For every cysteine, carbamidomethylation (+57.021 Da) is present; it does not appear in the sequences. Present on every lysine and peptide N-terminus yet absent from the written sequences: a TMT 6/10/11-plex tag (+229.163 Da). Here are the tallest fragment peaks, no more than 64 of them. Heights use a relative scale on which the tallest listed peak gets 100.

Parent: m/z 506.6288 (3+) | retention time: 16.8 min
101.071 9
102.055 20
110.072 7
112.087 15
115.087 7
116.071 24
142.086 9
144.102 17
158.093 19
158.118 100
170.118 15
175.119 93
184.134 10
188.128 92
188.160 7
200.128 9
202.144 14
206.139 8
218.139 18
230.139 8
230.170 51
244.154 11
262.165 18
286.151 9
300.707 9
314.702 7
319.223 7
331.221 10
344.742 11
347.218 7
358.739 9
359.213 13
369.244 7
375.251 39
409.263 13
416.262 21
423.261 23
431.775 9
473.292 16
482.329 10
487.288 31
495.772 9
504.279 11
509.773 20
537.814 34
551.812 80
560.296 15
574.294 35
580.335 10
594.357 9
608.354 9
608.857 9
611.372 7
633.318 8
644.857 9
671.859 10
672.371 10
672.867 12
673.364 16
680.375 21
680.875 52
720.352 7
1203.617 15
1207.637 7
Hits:
1) EKEQELQR 0.98
Mods: only the fixed ones
Formula: C59[13C]8H114N16[15N]2O21
Explained intensity: 36%
Backbone bonds with an ion: 7 of 7
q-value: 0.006
From protein: Protein PRRC2C (Prrc2c, Q3TLH4)
Neutral mass: 1516.865 Da
Order not shown by the fragments: none
Fragment ions: imm(Q) at 101.071; imm(E) at 102.055; imm(R-NH3) at 112.087; y1-NH3 at 158.093; y1 at 175.119; intact tag at 230.170; y2-NH3 at 286.151; a1 at 331.221; b2^2 at 358.739; b1 at 359.213; y3 at 416.262; b3^2 at 423.261; b4^2 at 487.288; b5^2 at 551.812; y7^2 at 580.335; b6^2 at 608.354; b6^2+i at 608.857; y5 at 673.364

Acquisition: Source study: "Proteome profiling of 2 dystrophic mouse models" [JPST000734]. Species: Mus musculus. Conditions of this sample: strain: C57BL/6 background; material: tibialis anterior muscle; health: mixed: healthy and Duchenne muscular dystrophy models; time: 16 weeks of age; multiplexed genotypes: wild type, mdx, mdx52 (3 mice each); fraction: IEF fraction 66. Protein cleavage by trypsin. Precursors were fragmented using HCD; instrument: Q Exactive.